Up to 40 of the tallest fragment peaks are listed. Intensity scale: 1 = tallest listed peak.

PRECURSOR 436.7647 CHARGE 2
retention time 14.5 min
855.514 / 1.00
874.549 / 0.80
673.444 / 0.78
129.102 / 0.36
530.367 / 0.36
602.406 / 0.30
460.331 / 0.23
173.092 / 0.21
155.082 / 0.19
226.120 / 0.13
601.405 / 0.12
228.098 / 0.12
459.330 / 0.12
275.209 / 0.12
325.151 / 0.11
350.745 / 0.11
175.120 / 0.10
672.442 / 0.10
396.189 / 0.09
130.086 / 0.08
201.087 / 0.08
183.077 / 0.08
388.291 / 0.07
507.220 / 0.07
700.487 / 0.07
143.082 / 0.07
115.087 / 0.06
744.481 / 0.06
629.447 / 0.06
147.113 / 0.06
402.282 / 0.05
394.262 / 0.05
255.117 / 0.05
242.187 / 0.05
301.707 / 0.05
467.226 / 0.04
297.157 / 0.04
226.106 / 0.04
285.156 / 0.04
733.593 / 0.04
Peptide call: EAAAAALKK
Conf.: very high, 99%
Elemental formula: C38H69N11O12; Theoretical neutral mass: 871.5127 Da; Precursor mass error: +2.4 ppm; Matched intensity: 31%; Protein: NAD(P)H dehydrogenase [quinone] 1 (NQO1, P15559); Location: 24-32; Measured neutral mass: 871.515 Da
Peak assignments: 147.113 [y1]; 275.209 [y2]; 388.291 [y3]; 459.330 [y4]; 530.367 [y5]; 601.405 [y6]; 672.442 [y7]; 201.087 [b2]; 129.102 [y1-H2O]; 130.086 [y1-NH3]; 183.077 [b2-H2O]; 325.151 [b4-H2O]; 396.189 [b5-H2O]; 467.226 [b6-H2O]; 173.092 [a2]; 285.156 [internal AAAA]

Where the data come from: Origin (species): Homo sapiens. Conditions of this sample: material: primary tumor tissue (colon); clinical group: colorectal adenocarcinoma; extract: HLA class I peptides (W6/32 immunoprecipitation). Protease: none. MS/MS acquired on Orbitrap Ascend.